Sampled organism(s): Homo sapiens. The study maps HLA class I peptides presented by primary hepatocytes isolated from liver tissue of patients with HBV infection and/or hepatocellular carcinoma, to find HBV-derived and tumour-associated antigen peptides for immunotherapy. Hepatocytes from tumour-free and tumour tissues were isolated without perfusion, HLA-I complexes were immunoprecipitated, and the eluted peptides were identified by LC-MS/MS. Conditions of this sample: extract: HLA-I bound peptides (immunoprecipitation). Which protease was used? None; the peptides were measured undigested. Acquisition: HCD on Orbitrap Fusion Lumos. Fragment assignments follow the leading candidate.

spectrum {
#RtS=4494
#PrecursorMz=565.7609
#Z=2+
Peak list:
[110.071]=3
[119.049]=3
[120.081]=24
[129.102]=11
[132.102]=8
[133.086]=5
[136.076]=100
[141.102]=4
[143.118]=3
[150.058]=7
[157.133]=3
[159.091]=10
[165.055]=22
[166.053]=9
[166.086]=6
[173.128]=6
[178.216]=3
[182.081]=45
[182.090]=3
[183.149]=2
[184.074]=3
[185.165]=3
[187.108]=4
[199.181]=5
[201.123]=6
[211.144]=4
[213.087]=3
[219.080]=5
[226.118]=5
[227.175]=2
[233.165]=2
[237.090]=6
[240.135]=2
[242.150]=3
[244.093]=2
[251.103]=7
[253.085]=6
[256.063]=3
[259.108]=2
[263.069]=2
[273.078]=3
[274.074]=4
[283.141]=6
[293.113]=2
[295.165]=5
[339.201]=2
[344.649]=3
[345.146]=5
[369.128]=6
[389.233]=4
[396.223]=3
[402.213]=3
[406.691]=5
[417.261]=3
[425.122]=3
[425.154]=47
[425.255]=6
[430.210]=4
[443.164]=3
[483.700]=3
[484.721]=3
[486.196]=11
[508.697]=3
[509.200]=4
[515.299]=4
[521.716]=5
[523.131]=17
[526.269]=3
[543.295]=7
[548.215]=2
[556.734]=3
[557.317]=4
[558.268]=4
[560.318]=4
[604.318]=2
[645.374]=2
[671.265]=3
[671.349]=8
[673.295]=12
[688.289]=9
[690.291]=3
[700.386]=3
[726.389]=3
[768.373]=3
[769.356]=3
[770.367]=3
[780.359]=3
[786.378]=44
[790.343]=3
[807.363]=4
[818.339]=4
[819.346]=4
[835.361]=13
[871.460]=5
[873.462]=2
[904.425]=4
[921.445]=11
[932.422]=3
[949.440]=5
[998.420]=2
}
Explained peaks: 182.081: y1, 345.146: y2, 211.144: b2, 339.201: b3, 396.223: b4, 543.295: b5, 671.349: b6, 786.378: b7, 949.440: b8, 526.269: b5-NH3, 768.373: b7-H2O, 769.356: b7-NH3, 932.422: b8-NH3, 183.149: a2, 515.299: a5, 921.445: a8, 283.141: internal PQG, 430.210: internal PQGF, 558.268: internal PQGFQ, 673.295: internal PQGFQD, 120.081: Imm-F, 136.076: Imm-Y
Possible sequences:
* LPQGFQDYY | secure, 99%
Molecular formula: C54H71N11O16
Share of listed intensity explained: 43%
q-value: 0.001
From protein: C3a anaphylatoxin chemotactic receptor (C3AR1, Q16581)
Residues: 310-318